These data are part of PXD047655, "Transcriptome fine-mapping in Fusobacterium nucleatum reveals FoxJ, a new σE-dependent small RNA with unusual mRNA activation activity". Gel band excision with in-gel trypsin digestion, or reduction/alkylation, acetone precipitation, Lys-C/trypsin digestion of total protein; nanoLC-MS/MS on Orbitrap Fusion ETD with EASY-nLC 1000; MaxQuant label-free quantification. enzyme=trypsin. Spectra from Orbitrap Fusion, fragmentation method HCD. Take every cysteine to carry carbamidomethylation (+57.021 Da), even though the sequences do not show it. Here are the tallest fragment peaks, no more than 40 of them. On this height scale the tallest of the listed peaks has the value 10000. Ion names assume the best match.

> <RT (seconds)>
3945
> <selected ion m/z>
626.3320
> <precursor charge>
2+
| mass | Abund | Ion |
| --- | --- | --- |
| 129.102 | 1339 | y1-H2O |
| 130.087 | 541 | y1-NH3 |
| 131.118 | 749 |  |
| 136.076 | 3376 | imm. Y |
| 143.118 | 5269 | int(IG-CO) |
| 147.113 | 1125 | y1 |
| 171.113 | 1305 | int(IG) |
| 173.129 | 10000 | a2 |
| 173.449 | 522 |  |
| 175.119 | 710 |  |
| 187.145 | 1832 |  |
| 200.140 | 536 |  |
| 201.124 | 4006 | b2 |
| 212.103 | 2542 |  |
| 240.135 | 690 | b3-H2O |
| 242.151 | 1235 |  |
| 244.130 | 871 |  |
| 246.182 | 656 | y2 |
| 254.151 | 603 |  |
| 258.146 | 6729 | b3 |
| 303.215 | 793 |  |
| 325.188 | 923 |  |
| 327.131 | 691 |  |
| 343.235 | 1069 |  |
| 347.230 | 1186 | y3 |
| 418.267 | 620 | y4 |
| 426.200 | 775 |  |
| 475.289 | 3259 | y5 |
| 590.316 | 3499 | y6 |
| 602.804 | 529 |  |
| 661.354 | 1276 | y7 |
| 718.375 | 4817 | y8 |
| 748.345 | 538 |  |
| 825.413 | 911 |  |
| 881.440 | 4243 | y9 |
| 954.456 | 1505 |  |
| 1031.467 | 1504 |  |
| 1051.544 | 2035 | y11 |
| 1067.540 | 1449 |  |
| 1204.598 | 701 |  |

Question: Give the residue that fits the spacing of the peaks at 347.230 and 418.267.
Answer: Measured gap 71.037 versus residue mass 71.037: a match to alanine (A).

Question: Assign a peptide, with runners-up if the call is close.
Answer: {"SIGLYGAN(deam)GATVK": "99%"}

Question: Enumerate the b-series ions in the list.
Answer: b2 and b3.